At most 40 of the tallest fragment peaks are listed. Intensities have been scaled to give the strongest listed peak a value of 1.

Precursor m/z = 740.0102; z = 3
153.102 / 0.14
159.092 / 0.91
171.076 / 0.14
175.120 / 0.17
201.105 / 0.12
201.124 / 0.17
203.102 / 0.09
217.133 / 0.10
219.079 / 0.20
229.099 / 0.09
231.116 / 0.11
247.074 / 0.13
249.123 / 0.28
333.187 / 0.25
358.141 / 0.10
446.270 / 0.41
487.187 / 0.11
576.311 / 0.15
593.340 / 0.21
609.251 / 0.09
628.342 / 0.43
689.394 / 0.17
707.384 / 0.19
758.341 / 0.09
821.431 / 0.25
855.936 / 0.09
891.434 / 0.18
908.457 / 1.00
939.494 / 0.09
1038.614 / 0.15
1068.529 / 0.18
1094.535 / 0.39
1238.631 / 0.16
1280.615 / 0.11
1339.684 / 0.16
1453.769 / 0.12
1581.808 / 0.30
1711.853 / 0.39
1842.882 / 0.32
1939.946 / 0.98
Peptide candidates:
1) TTENYVTEWWSNNFLSAR 99%
PTMs: none
Theoretical neutral mass: 2217.0127 Da
Explained intensity: 47%
Bond coverage: 11 of 17
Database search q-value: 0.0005
Precursor neutral mass: 2217.009 Da
Order not fixed by the main ion series: E3-Y5, V6-E8, S16-A17
Interpreted peaks: 159.092 -> imm. W, 175.120 -> y1, 201.124 -> int. VT, 203.102 -> b2, 333.187 -> y3, 446.270 -> y4, 576.311 -> y5-NH3, 593.340 -> y5, 609.251 -> b5, 707.384 -> y6, 821.431 -> y7, 891.434 -> y8-NH3, 908.457 -> y8, 1094.535 -> y9, 1280.615 -> y10

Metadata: The specimen is from Nematostella vectensis. The protein sample was treated with trypsin for digestion. MS used: Q Exactive. These are deconvoluted peaks, so an ion of higher charge, the precursor included, can appear at its 1+ m/z.